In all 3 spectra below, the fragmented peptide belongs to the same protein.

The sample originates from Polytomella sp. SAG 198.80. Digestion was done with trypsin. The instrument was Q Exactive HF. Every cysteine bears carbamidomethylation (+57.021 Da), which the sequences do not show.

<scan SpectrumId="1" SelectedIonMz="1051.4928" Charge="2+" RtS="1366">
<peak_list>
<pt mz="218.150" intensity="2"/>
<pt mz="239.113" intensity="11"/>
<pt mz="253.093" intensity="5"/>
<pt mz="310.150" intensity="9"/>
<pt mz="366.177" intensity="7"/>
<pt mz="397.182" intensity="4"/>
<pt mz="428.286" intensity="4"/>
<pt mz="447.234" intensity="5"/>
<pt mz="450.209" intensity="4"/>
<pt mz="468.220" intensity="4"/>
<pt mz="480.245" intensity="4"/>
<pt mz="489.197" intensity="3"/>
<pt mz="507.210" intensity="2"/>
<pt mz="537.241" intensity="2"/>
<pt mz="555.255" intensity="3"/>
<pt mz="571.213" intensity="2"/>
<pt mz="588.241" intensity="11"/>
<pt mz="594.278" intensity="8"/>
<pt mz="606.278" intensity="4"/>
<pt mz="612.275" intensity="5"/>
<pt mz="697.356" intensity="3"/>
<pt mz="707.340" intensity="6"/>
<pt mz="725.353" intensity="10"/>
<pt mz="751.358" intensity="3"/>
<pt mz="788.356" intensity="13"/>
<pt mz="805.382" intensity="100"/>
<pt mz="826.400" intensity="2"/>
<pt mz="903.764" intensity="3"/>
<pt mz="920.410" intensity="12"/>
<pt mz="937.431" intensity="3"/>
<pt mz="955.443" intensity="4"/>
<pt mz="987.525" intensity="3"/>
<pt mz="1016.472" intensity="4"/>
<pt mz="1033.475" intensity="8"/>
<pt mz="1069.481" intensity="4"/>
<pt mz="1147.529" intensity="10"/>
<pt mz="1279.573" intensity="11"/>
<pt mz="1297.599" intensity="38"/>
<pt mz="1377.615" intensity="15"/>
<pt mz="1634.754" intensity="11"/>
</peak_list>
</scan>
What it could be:
#1 THASASGLTENLDPNNFDAK (0.99)
Peak labels:
y7 805.38
b13 1297.60
y12 1377.62
y7-NH3 788.36
y8 920.41
int. PNNFD 588.24
b2 239.11
b13-H2O 1279.57
y15 1634.75
b8 725.35
y10 1147.53
b3 310.15
y9 1033.48
y5 594.28
b8-H2O 707.34
b7 612.28
y9-NH3 1016.47
b4 397.18
b5 468.22
b5-H2O 450.21
b11 1069.48
y4 480.25
b10 955.44
a8 697.36
b6 555.26
b10-H2O 937.43
b9 826.40
y2 218.15
b6-H2O 537.24

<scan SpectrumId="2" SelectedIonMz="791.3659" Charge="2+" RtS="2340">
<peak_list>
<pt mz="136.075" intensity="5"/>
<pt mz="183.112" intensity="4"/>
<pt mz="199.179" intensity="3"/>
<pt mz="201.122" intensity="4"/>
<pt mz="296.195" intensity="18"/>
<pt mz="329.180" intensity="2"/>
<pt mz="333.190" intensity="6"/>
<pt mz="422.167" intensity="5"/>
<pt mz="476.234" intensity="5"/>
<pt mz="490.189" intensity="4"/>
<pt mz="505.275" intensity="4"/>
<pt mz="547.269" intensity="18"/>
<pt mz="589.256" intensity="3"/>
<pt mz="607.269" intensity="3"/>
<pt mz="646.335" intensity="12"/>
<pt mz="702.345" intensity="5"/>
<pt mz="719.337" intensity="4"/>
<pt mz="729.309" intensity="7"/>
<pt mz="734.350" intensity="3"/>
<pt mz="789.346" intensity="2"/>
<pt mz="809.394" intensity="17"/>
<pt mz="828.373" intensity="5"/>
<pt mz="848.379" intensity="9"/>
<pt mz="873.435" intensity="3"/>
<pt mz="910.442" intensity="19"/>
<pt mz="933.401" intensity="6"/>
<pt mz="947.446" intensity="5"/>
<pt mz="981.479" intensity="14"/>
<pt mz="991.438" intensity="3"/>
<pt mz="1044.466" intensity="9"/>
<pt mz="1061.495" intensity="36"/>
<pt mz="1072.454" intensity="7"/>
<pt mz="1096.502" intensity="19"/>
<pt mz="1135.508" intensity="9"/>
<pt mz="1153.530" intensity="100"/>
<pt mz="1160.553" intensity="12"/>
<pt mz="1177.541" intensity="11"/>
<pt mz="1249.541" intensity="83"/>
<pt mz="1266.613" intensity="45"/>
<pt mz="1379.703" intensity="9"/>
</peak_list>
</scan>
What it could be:
#1 [Gln->pyro-Glu]-QFYVNVERDDWK (0.99)
Peak labels:
b10 1249.54
y8 1061.50
y9 1160.55
y6 848.38
y8-NH3 1044.47
y2 333.19
y7 947.45
b3 422.17
immonium Y 136.08
y5 719.34
b6 734.35
Likely also present: VTLLGDATYVAEEAK (2+, m/z 790.41): b2 201.12, y4 476.23, y5 547.27, y6 646.34, y7 809.39, y8 910.44, y9 981.48, y10 1096.50, y11 1153.53, y12 1266.61

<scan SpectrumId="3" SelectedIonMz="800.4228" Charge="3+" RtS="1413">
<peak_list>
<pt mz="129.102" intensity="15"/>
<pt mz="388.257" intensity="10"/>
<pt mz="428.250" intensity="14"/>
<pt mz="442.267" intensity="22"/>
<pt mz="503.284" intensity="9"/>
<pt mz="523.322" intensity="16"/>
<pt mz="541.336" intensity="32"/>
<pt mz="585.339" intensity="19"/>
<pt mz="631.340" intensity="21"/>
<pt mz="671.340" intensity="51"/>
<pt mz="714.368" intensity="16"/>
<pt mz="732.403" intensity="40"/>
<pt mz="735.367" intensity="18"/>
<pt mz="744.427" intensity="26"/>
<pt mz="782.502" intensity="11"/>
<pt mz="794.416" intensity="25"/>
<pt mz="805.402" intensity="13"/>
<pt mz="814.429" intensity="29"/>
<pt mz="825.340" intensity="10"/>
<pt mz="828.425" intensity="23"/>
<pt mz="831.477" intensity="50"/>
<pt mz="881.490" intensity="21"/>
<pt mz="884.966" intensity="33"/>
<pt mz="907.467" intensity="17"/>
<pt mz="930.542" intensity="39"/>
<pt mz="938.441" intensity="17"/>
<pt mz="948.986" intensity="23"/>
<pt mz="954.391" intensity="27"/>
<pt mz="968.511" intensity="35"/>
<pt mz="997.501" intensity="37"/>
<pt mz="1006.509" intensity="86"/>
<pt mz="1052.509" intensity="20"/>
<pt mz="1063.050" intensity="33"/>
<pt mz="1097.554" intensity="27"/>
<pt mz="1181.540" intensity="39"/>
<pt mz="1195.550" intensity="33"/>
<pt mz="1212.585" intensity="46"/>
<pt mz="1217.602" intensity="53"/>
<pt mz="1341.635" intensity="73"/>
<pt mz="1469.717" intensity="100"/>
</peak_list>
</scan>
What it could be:
#1 KGTAINFVVKEDESHLQDIQK (0.99)
Peak labels:
y12 1469.72
b18²⁺ 1006.51
y11 1341.64
b8 831.48
y10 1212.59
b7 732.40
b9 930.54
b18-H2O²⁺ 997.50
y8 968.51
b19²⁺ 1063.05
b16²⁺ 884.97
y10-NH3 1195.55
y9 1097.55
y6 744.43
precursor-H2O³⁺ 794.42
b17²⁺ 948.99
b15²⁺ 828.43
y7 881.49
y5 631.34
b6 585.34
y12²⁺ 735.37
y1-H2O 129.10
y3 388.26
y4 503.28

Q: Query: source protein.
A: RNA helicase (PPAR00522_LOCUS20516, A0A7S0VIB7, Polytomella parva).

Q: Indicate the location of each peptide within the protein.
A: THASASGLTENLDPNNFDAK (10-29), QFYVNVERDDWK (264-275), KGTAINFVVKEDESHLQDIQK (385-405).

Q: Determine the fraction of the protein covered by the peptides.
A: 53 of 422 residues, which is 13%.